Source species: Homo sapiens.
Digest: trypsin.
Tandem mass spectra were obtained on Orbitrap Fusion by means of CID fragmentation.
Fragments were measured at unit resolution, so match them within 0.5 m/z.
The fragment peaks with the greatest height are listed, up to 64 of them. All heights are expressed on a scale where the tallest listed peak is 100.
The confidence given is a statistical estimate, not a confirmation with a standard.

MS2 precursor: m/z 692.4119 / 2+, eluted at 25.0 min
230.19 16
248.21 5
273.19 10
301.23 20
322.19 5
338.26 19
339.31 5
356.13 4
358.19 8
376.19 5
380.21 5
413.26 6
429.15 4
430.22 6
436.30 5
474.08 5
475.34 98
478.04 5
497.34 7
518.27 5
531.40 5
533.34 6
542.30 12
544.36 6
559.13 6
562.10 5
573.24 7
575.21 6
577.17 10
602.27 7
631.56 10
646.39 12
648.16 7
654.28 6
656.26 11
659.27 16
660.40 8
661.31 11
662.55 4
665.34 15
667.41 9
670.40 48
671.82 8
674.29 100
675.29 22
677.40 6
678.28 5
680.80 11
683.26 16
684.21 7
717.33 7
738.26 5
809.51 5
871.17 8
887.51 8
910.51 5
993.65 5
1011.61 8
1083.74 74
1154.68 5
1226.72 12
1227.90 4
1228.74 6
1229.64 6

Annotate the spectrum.
1083.74 [y10], 301.23 [b1], 683.26 [precursor-18^2+], 646.39 [y6], 542.30 [y10^2+], 273.19 [a1], 667.41 [b4], 1011.61 [b8], 887.51 [y8], 497.34 [b3], 717.33 [y7], 380.21 [b2-18], 993.65 [b8-18], 809.51 [b6], 910.51 [b7], 356.13 [y3-17]

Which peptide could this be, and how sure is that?
(+229.16)-APVK(+42.01)AATTPTR (very high, 99%)